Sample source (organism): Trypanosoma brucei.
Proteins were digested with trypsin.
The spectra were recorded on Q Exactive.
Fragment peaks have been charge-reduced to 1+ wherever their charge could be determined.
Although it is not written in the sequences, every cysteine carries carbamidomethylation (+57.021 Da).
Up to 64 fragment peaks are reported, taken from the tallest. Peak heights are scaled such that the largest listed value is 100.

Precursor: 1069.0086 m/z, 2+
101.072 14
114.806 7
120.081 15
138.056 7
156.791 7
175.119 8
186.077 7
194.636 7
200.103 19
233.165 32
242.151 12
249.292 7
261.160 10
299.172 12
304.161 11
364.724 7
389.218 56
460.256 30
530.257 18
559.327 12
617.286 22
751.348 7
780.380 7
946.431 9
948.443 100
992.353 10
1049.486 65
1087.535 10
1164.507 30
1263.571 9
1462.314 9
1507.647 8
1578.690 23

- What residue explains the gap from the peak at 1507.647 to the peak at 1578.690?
  The difference is 71.043, which corresponds to alanine (A), residue mass 71.037.

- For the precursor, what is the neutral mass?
  2136.003 Da; that is (m/z − 1.00728) times 2.

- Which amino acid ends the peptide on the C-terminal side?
  Arginine, R.

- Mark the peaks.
  y1 (175.119), y2 (304.161), y4 (530.257), y5 (617.286), y8 (948.443), y9 (1049.486), y10 (1164.507), y11 (1263.571), y13 (1507.647), y14 (1578.690), b2 (261.160), b3 (389.218), b4 (460.256), b5 (559.327), a2 (233.165), int. QA (200.103), int. LQ (242.151), int. QAV (299.172), imm Q (101.072), imm F (120.081)

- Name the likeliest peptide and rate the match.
  FLQAVAEDVDTPAYSPEER (very high, 99%)

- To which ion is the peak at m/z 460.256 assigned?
  Ion b4 is the peak at m/z 460.256: the first 4 residues (FLQA), charge 1+.

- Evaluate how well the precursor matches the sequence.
  A theoretical m/z of 1069.0078 puts the error at +0.7 ppm.

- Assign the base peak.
  The ion at m/z 948.443 is y8, corresponding to the last 8 residues (PAYSPEER), charge 1+.